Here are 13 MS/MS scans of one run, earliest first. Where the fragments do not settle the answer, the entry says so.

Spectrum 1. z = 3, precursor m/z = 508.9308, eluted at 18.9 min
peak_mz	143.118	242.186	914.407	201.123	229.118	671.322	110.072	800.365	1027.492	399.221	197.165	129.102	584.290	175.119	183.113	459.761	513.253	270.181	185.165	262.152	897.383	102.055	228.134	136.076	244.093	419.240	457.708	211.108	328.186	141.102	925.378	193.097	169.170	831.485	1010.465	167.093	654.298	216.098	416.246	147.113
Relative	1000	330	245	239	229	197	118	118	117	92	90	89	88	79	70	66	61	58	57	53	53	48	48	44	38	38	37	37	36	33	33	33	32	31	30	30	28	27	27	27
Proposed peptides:
#1 [Carbamidomethyl]-LVEVINESANHSR | 70%
Assigned peaks:
Imm-E	102.055
Imm-H	110.072
a1	143.118
y1	175.119
internal-VE-CO	201.123
internal-VE-H2O	211.108
internal-NE-CO	216.098
internal-IN	228.134
internal-VE	229.118
a2	242.186
internal-NE	244.093
y2	262.152
b2	270.181
internal-VEV	328.186
b3	399.221
y8++	457.708
y4	513.253
y5	584.290
y6-NH3	654.298
y6	671.322
y7	800.365
y8-NH3	897.383
y8	914.407
y9-NH3	1010.465
y9	1027.492

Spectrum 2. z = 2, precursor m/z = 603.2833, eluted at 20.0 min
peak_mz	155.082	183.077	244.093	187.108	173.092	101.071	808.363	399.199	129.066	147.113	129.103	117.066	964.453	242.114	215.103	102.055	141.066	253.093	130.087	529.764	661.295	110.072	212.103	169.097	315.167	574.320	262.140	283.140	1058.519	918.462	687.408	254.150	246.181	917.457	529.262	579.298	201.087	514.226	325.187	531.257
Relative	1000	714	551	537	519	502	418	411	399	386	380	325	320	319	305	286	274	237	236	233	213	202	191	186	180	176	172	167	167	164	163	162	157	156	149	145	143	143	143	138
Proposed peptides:
#1 [Carbamidomethyl]-SPGVFFDHDK | 80%
Assigned peaks:
Imm-H	110.072
a1	117.066
y1-H2O	129.103
y1-NH3	130.087
y1	147.113
b2	242.114
internal-PGV	254.150
y2	262.140
y3	399.199
y4	514.226
y9++	531.257
y5	661.295
y6	808.363
y8	964.453

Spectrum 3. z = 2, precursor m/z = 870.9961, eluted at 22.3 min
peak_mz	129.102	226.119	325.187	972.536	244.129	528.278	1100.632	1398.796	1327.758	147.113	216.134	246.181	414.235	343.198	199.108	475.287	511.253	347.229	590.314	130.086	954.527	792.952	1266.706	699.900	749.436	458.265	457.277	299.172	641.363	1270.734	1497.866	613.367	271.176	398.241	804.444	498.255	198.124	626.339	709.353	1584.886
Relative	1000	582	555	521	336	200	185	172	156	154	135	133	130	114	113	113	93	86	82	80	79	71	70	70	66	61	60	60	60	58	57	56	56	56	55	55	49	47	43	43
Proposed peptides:
#1 [Carbamidomethyl]-VSVAGGIKPATIDQTVK | 90%
Assigned peaks:
a1	129.102
y1-NH3	130.086
y1	147.113
a2	216.134
b2-H2O	226.119
b2	244.129
y2	246.181
internal-AGGI	299.172
b3-H2O	325.187
b3	343.198
y3	347.229
internal-KPAT	398.241
b4	414.235
y4-H2O	457.277
y4-NH3	458.265
y4	475.287
internal-PATID	498.255
b6	528.278
y5	590.314
a7	613.367
b7	641.363
y14++	699.900
y15++	749.436
y16++	792.952
y7	804.444
y9-H2O	954.527
y9	972.536
y10	1100.632
b13	1266.706
y12	1270.734
y13	1327.758
y14	1398.796
y15	1497.866
y16	1584.886

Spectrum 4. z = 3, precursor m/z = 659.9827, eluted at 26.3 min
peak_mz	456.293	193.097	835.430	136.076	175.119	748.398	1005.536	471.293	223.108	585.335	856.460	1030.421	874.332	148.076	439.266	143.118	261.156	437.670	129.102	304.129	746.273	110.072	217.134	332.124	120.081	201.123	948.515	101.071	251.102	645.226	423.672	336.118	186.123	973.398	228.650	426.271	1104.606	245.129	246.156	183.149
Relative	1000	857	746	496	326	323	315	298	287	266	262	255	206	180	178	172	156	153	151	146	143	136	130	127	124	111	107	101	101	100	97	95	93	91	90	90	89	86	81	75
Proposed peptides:
#1 [Carbamidomethyl]-YDGDHTQVGISYEPLAR | 70%
Assigned peaks:
Imm-Q	101.071
Imm-H	110.072
Imm-Y	136.076
y1	175.119
a1	193.097
internal-IS	201.123
internal-SY-CO	223.108
y4++	228.650
y2	246.156
internal-SY	251.102
b2	336.118
b7++	437.670
y4-NH3	439.266
y4	456.293
y5	585.335
b5	645.226
b6	746.273
y6	748.398
y7	835.430
b7	874.332
y8	948.515
b8	973.398
y9	1005.536
b9	1030.421
y10	1104.606

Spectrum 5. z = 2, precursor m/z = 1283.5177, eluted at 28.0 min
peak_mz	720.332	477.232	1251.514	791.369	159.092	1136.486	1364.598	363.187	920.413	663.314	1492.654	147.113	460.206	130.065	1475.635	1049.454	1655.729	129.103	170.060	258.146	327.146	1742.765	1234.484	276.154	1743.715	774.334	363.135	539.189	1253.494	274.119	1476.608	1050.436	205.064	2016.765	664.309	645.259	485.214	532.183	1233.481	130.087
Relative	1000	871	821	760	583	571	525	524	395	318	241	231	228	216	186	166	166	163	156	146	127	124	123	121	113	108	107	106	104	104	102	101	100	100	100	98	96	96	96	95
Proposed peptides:
#1 WSAGM[Oxidation]GGC[Carbamidomethyl]SYQIDSEEAGWNSEK picked at isotope +1 | 99%
Assigned peaks:
y1-H2O	129.103
y1-NH3	130.087
y1	147.113
Imm-W	159.092
internal-GM[Oxidation]	205.064
y2-H2O	258.146
b2	274.119
y2	276.154
b3-H2O	327.146
internal-SAGM[Oxidation]	363.135
y3	363.187
y4-NH3	460.206
y4	477.232
b5-CH4SO	485.214
internal-C[Carbamidomethyl]SYQ	539.189
y5	663.314
y6	720.332
y7	791.369
y8	920.413
y9	1049.454
y10	1136.486
y11-NH3	1234.484
y11	1251.514
y12	1364.598
y13-NH3	1475.635
y13	1492.654
y14	1655.729
y15	1742.765

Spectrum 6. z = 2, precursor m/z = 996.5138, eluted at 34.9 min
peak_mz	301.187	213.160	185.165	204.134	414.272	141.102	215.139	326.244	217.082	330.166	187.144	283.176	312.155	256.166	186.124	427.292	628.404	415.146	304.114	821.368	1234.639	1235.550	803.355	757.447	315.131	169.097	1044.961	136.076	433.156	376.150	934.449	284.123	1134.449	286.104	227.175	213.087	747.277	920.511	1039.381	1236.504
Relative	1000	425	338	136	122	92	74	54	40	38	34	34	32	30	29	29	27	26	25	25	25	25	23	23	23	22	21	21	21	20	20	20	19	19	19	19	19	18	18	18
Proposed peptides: unassigned

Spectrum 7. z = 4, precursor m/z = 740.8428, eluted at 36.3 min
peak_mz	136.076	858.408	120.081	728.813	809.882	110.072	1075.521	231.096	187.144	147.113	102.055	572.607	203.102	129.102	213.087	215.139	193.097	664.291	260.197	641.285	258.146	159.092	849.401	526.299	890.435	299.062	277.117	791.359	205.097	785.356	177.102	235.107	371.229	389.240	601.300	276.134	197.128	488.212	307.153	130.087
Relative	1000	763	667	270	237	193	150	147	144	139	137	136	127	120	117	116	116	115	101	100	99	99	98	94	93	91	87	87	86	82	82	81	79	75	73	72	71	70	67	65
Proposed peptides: unknown

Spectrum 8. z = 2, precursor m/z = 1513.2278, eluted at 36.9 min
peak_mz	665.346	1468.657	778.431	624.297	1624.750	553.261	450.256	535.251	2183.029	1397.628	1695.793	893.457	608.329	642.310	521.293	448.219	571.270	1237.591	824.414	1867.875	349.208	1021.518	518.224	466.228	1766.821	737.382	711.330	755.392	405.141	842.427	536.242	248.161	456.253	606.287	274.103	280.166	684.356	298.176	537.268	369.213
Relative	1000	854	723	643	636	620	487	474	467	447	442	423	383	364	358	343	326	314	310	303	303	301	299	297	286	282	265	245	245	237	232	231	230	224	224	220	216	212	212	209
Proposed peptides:
#1 ISEGPSLASPAFTAAGVAC[Carbamidomethyl]SEQDLGSATTTK picked at isotope +1 | 99%
Assigned peaks:
y2	248.161
internal-SEG	274.103
internal-PSL-H2O	280.166
internal-PSL	298.176
y3	349.208
internal-PSLA	369.213
y4	450.256
b5-H2O	466.228
y5	521.293
b6-H2O	553.261
b6	571.270
y6	608.329
y7	665.346
b7	684.356
b8-H2O	737.382
b8	755.392
y8	778.431
b9-H2O	824.414
b9	842.427
y9	893.457
y10	1021.518
y12	1237.591
y13	1397.628
y14	1468.657
y16	1624.750
y17	1695.793
y18	1766.821
y19	1867.875
y22	2183.029

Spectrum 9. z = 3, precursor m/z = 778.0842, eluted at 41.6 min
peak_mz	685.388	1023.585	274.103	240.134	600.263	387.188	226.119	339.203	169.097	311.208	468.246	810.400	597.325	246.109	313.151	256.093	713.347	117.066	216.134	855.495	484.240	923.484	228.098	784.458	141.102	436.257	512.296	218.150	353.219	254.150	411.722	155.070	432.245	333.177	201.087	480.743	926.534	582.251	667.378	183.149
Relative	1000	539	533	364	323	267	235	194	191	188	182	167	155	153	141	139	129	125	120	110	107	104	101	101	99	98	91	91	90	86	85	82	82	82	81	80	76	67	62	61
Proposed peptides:
#1 [Carbamidomethyl]-SELPLPQSSAEIPAAVPGVVDAK | 75%
Assigned peaks:
a1	117.066
internal-PA-CO	141.102
internal-PA	169.097
internal-AE	201.087
y2	218.150
internal-PQ	226.119
internal-PAA	240.134
a2	246.109
internal-VPG	254.150
b2-H2O	256.093
b2	274.103
internal-PQS	313.151
y3	333.177
internal-LPQ	339.203
internal-IPAA	353.219
b3	387.188
y4	432.245
internal-PLPQ	436.257
internal-PGVVD	468.246
b4	484.240
y11++	512.296
b5	597.325
internal-PQSSAE	600.263
y7-H2O	667.378
y7	685.388
y8	784.458
y9	855.495
y10	926.534
y11	1023.585

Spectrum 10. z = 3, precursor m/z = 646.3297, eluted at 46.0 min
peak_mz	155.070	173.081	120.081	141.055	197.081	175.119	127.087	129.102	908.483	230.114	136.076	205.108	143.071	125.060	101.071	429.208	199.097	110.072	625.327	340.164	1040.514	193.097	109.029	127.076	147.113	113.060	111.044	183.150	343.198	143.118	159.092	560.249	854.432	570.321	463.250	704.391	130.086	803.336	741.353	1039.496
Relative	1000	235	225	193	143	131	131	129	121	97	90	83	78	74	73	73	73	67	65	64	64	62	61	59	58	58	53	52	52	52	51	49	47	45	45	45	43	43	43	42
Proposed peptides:
#1 [Carbamidomethyl]-VTGNMDQLIGFIQAGTSK | 35%
Assigned peaks:
Imm-Q	101.071
Imm-F	120.081
a1	129.102
y1-NH3	130.086
y1	147.113
y3-H2O++	159.092
internal-AGT	230.114
b4	429.208
y5	463.250
b5	560.249
y7	704.391
b7	803.336
y9	908.483

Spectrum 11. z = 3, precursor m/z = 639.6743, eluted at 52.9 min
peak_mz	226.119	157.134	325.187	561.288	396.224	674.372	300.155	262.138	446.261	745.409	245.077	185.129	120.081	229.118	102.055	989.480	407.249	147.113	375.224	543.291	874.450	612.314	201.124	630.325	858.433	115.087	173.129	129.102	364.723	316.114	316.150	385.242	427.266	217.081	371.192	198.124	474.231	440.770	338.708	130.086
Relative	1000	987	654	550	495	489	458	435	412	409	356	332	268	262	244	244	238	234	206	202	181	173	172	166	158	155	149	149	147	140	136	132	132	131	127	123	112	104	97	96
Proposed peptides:
#1 AIPQVAFSLDEALDALDK picked at isotope +1 | 99%
Assigned peaks:
Imm-E	102.055
Imm-F	120.081
y1-H2O	129.102
y1-NH3	130.086
y1	147.113
a2	157.134
internal-SL-CO	173.129
b2	185.129
internal-PQ-CO	198.124
internal-SL	201.124
internal-DE-CO	217.081
internal-PQ	226.119
internal-LD	229.118
internal-DE	245.077
y2	262.138
internal-ALD	300.155
internal-DEA	316.114
internal-SLD	316.150
internal-PQV	325.187
internal-ALDA	371.192
y3	375.224
internal-PQVA	396.224
y4	446.261
internal-PQVAF	543.291
y5	561.288
internal-PQVAFS	630.325
y6	674.372
y7	745.409
y8	874.450
y9	989.480

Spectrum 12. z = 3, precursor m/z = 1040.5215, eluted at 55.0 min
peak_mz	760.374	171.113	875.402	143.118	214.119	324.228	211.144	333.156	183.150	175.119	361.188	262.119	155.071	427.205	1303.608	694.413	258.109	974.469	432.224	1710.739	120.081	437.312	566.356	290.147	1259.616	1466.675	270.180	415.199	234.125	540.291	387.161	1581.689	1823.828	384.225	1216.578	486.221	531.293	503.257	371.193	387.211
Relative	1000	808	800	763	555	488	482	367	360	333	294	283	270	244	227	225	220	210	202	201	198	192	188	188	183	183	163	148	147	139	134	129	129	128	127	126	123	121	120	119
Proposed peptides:
#1 AVVNFAPILLEQIEDYSNQVN[Deamidated]GYLHDR picked at isotope +1 | 90%
Assigned peaks:
Imm-F	120.081
a2	143.118
b2	171.113
y1	175.119
internal-PI-CO	183.150
internal-PI	211.144
internal-VN	214.119
internal-NF-CO	234.125
internal-EQ	258.109
internal-NF	262.119
b3	270.180
y2	290.147
internal-PIL	324.228
internal-NFA	333.156
internal-VNF	361.188
internal-LEQ	371.193
b4	384.225
y3	427.205
internal-VNFA	432.224
internal-PILL	437.312
internal-QIED	486.221
b5	531.293
y4	540.291
internal-PILLE	566.356
internal-PILLEQ	694.413
y6	760.374
y7	875.402
y8	974.469
y10	1216.578
y11	1303.608
y12	1466.675
y13	1581.689
y14	1710.739
y15	1823.828

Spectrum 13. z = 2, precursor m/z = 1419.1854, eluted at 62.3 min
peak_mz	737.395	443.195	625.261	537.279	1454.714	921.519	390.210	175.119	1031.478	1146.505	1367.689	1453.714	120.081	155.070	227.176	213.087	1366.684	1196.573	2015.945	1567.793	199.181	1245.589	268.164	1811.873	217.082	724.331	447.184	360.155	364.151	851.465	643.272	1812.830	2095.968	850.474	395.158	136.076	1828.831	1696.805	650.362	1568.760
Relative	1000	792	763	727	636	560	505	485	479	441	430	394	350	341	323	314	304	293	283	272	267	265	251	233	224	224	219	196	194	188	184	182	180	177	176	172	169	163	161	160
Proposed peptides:
#1 IISEFTEGFDELSGLC[Carbamidomethyl]DAISIFGSAR picked at isotope +3 | 90%
Assigned peaks:
Imm-F	120.081
y1	175.119
a2	199.181
internal-SE	217.082
b2	227.176
internal-SEF	364.151
y4	390.210
y5	537.279
y6	650.362
y7	737.395
y8	850.474
y9	921.519
y11	1196.573
y13	1366.684
y13 isotope	1367.689
y14	1453.714
y14 isotope	1454.714

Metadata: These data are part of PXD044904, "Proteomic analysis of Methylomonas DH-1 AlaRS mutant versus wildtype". Organism: Methylomonas sp. The study asks why a single-point mutation (L219M) in alanyl-tRNA synthetase raises lactate tolerance in the methanotroph Methylomonas sp. DH-1. Whole-cell proteomes of strains carrying wild-type AlaRS or AlaRS L219M were compared under normal growth and lactate stress. Digested with trypsin. Instrument: Q Exactive Plus; fragmentation: HCD.